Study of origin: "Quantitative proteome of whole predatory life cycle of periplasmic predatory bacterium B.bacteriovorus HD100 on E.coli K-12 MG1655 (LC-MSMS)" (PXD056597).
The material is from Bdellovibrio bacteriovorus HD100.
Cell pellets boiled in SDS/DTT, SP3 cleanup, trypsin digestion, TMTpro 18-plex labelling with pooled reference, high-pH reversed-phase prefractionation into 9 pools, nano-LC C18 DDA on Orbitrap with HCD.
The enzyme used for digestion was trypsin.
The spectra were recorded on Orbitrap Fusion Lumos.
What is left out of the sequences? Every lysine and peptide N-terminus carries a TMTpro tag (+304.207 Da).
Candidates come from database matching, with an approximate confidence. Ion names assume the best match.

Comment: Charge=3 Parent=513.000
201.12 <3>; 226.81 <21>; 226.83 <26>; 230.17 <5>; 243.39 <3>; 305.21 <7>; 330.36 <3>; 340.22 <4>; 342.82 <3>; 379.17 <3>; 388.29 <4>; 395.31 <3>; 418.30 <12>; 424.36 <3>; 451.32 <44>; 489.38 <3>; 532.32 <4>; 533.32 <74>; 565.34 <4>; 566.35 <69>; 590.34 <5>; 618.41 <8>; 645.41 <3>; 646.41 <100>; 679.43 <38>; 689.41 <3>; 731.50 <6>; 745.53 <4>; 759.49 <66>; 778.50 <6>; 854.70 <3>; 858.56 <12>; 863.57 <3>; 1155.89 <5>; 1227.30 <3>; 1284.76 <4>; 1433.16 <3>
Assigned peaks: intact tag at 305.21, y3++ at 340.22, b1+ at 418.30, y1+ at 451.32, b2+ at 533.32, y2+ at 566.35, a3+ at 618.41, b3+ at 646.41, y3+ at 679.43, b4+ at 759.49, y4+ at 778.50, b5+ at 858.56
Call: IDILVLDK
Chance of being right: 99%
Also possible: none found
Modifications: only the fixed ones
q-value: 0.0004
Observed mass: 1535.978 Da